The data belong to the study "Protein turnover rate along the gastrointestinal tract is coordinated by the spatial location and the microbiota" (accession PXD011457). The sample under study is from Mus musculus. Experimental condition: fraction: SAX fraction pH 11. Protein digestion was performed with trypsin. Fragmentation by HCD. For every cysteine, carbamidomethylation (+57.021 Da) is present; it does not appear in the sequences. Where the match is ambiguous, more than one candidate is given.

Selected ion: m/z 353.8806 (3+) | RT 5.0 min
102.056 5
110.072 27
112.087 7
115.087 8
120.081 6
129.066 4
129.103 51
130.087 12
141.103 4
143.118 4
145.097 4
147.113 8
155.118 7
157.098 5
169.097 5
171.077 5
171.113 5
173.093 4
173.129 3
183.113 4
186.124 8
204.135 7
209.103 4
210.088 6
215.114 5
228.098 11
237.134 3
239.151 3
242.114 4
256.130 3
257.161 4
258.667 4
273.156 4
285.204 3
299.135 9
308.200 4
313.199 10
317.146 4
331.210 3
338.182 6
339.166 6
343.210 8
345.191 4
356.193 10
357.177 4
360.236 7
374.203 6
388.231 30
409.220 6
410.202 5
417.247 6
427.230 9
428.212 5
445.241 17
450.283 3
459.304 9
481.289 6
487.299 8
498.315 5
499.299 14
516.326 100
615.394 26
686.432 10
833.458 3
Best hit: KGSTAVGVRGK (very high)
Modifications: none | Chemical formula: C44H82N16O14 | Theoretical neutral mass: 1058.6196 Da | Protein: Proteasome subunit alpha type-7 (Psma7, Q9Z2U0) | Species: Mus musculus | Neutral mass: 1058.620 Da | Residues the ladder does not order: K1-G2
Matched peaks:
102.056 5 ?
110.072 27 ?
112.087 7 imm(R-17)
115.087 8 ?
120.081 6 ?
129.066 4 ?
129.103 51 y1-18
130.087 12 y1-17
141.103 4 ?
143.118 4 int. AV-28
145.097 4 int. TA-28
147.113 8 y1
155.118 7 ?
157.098 5 int. VG
169.097 5 b2-17
171.077 5 ?
171.113 5 int. AV
173.093 4 int. TA
173.129 3 ?
183.113 4 ?
186.124 8 b2
204.135 7 y2
209.103 4 ?
210.088 6 ?
215.114 5 ?
228.098 11 ?
237.134 3 ?
239.151 3 ?
242.114 4 ?
256.130 3 b3-17
257.161 4 ?
258.667 4 y5^2+
273.156 4 b3
285.204 3 ?
299.135 9 ?
308.200 4 y6^2+
313.199 10 int. GVR
317.146 4 int. GSTA
331.210 3 ?
338.182 6 ?
339.166 6 ?
343.210 8 y3-17
345.191 4 ?
356.193 10 b4-18
357.177 4 b4-17
360.236 7 y3
374.203 6 b4
388.231 30 ?
409.220 6 ?
410.202 5 ?
417.247 6 a5
427.230 9 b5-18
428.212 5 b5-17
445.241 17 b5
450.283 3 ?
459.304 9 y4
481.289 6 ?
487.299 8 ?
498.315 5 ?
499.299 14 y5-17
516.326 100 y5
615.394 26 y6
686.432 10 y7
833.458 3 ?